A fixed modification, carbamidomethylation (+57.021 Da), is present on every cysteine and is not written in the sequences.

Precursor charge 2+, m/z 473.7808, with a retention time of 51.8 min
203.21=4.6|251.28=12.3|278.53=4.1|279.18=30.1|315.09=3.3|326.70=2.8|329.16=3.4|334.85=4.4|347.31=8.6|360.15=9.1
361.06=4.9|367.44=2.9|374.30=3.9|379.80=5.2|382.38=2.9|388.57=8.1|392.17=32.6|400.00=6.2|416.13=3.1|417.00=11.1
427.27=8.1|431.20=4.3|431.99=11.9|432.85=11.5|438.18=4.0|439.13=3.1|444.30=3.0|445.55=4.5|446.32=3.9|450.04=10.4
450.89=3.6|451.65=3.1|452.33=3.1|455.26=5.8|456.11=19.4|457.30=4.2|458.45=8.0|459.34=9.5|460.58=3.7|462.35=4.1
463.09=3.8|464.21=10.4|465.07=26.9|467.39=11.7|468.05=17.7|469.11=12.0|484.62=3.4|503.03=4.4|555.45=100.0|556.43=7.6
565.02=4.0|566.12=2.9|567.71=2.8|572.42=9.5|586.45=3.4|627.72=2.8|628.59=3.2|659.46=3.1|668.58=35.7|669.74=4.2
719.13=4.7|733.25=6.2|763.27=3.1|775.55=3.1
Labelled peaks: 458.45 is y4, 555.45 is y5 +P, 668.58 is y6 +I, 279.18 is b2 +FM, 392.17 is b3 +I, 659.46 is b6 +PGL, 374.30 is b3-H2O, 251.28 is a2, 465.07 is prec-H2O(2+), 556.43 is y5 M+1, 669.74 is y6 M+1
Possible peptides:
#1 FMIPGLLR (95%)
Modified residues: none; Molecular formula: C45H75N11O9S; Calculated monoisotopic mass: 945.5470 Da; Error: +0.1 ppm; Share of listed intensity explained: 46%; Cleavages seen: 4 of 7; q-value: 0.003; Neutral mass: 945.547 Da; Order not fixed by the main ion series: F1-M2, G5-L6, L7-R8

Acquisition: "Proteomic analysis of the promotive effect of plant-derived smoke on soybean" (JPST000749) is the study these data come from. Conditions of this sample: organism: Glycine max (soybean). Protein digestion was performed with trypsin. The mass spectrometer was LTQ Orbitrap. Fragment tolerance: 0.5 m/z.